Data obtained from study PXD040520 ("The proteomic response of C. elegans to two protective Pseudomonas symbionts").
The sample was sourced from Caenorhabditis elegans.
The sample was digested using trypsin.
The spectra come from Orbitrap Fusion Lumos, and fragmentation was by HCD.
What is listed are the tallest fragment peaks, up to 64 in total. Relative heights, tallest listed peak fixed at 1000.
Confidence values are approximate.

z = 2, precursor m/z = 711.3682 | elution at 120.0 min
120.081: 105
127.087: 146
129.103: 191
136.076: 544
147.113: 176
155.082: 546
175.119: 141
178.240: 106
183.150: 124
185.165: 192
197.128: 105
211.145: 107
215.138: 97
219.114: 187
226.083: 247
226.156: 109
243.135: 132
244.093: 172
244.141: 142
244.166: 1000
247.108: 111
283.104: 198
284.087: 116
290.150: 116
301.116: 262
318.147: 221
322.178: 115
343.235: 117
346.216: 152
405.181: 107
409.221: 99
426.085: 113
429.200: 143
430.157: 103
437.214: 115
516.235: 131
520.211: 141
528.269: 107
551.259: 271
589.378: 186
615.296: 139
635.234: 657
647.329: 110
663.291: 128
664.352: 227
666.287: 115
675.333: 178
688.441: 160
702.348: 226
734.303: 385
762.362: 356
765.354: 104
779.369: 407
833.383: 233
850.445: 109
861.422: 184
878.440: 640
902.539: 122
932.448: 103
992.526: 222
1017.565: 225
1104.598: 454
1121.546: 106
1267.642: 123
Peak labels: 147.113 [y1], 244.166 [y2], 343.235 [y3], 589.378 [y5], 688.441 [y6], 902.539 [y8], 1017.565 [y9], 1104.598 [y10], 1267.642 [y11], 155.082 [b2], 318.147 [b3], 405.181 [b4], 520.211 [b5], 635.234 [b6], 734.303 [b7], 833.383 [b8], 932.448 [b9], 129.103 [y1-H2O], 226.156 [y2-H2O], 127.087 [a2], 290.150 [a3], 197.128 [int. VP], 346.216 [int. VVF], 429.200 [int. DDVV], 120.081 [imm F], 136.076 [imm Y]
Match: (+26)-AGYSDDVVVFVPK
Est. probability: 90%
Calculated mass: 1420.7238 Da; Error: -1.4 ppm; Matched intensity: 50%; Organism: Caenorhabditis elegans